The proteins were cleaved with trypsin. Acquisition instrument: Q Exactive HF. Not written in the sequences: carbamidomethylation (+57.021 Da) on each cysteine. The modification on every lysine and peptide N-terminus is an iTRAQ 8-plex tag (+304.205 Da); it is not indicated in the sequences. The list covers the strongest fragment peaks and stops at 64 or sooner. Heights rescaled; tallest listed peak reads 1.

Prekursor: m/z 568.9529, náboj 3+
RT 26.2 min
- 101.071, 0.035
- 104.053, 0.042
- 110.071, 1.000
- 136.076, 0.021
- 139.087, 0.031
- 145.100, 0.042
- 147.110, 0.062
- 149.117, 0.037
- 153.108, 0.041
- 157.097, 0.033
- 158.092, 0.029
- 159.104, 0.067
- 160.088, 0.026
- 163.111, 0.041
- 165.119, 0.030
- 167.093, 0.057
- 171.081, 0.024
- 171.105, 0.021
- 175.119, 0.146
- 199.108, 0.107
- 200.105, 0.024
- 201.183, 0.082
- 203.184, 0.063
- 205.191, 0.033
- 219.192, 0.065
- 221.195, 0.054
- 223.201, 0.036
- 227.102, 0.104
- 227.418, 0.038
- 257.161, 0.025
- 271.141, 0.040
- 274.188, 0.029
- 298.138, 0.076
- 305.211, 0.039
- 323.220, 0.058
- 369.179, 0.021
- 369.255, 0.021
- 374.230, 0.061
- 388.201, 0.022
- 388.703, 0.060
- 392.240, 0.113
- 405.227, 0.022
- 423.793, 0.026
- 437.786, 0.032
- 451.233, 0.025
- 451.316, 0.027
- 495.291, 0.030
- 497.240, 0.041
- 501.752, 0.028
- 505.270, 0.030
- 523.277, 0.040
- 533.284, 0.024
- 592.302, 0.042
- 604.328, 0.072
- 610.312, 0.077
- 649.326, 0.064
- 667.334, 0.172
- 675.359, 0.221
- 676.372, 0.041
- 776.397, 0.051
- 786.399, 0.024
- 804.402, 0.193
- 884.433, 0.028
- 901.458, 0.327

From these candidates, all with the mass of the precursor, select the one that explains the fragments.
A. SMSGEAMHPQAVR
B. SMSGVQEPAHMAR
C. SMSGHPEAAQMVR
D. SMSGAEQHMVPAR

Candidate C. For the b and y ions, the match counts are 6 for A, 5 for B, 13 for C and 5 for D.

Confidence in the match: 99%
Peak labels:
ion	m/z
imm(Q)	101.071
imm(M)	104.053
imm(H)	110.071
y1-17	158.092
y1	175.119
internal-PE-28	199.108
internal-PE	227.102
y2-17	257.161
internal-AAQ	271.141
y2	274.188
internal-PEA	298.138
tag ion	305.211
internal-PEAA	369.179
y3-17	388.201
b1	392.240
y3	405.227
b6(2+)	451.233
a2	495.291
b2-18	505.270
b2	523.277
y4	533.284
b3-18	592.302
y5	604.328
b3	610.312
b4-18	649.326
b4	667.334
y6	675.359
a5	776.397
b5-18	786.399
b5	804.402
y8-17	884.433
b6	901.458